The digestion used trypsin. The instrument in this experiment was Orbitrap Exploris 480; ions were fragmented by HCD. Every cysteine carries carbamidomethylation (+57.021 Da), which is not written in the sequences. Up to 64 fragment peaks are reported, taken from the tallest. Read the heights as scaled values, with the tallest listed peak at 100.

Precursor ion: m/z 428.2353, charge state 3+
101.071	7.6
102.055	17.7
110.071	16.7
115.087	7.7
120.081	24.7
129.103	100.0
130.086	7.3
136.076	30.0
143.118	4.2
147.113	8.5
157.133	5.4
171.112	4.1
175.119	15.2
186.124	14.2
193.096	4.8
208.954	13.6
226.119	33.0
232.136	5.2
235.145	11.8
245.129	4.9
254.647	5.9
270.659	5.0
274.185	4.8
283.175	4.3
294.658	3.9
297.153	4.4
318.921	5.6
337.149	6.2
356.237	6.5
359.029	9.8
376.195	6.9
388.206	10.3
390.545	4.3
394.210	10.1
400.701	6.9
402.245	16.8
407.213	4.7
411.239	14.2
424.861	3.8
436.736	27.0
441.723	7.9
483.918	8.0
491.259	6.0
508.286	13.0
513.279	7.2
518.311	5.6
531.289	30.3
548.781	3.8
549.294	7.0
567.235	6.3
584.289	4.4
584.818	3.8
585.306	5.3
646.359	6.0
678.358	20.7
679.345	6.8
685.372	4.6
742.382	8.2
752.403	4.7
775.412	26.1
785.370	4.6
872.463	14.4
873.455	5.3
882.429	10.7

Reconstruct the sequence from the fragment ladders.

Precursor at m/z 428.2353 and 3+, hence neutral mass 1281.684 Da.

Beginning at water plus a proton (19.018), read the y ions from the C-terminus:
y1 175.119: +156.101 = R
y2 274.185: +99.066 = V
y3 402.245: +128.060 = Q
y4 531.289: +129.044 = E
y5 678.358: +147.069 = F
y6 775.412: +97.054 = P
y7 872.463: +97.051 = P
Last y -> MH+ (whole peptide): 410.23 = an open gap

b fragments, read from the N-terminus, starting with one proton (1.007):
b2 186.124: +185.117 = possibly G + K (order not shown)
b3 283.175: +97.051 = P
b4 411.239: +128.064 = Q
b5 508.286: +97.047 = P
b7 752.403: +244.117 = possibly F + P, or L/I + M (order not shown)

Combined: <185.117>PQPPFEQVR. These steps give only the mass of each gap.

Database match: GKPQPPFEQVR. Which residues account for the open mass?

GK accounts for the 185.117 gap (calc. 185.116).
Its calculated mass is 1281.683 Da, and the precursor gives 1281.684.

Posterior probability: 98%
What each peak is:
- immonium Q, 101.071
- immonium E, 102.055
- immonium F, 120.081
- y1, 175.119
- b2, 186.124
- b5^2, 254.647
- y2, 274.185
- b3, 283.175
- b6-NH3^2, 294.658
- y6^2, 388.206
- b4-NH3, 394.210
- y3, 402.245
- b4, 411.239
- y7^2, 436.736
- b5-NH3, 491.259
- b5, 508.286
- y4-H2O, 513.279
- y4, 531.289
- y9^2, 549.294
- y5, 678.358
- b7, 752.403
- y6, 775.412
- y7, 872.463